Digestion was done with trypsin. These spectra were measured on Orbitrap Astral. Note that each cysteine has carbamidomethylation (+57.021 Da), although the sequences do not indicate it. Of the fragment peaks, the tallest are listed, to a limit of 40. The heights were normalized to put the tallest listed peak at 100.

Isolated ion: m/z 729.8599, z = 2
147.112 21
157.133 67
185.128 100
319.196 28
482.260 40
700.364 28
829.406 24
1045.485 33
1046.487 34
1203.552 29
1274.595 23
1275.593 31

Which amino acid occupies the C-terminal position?
Lysine, i.e. K.

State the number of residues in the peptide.
Residue count: 14.

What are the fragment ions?
147.112 = y1+ | 319.196 = y3+ | 482.260 = y4+ | 700.364 = y6+ | 829.406 = y7+ | 1045.485 = y9+ | 1203.552 = y11+ | 1274.595 = y12+ | 185.128 = b2+ | 157.133 = a2+ | 1046.487 = y9+ M+1 | 1275.593 = y12+ M+1

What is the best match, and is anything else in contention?
LAAGTSEEAFYTAK, confident, 99%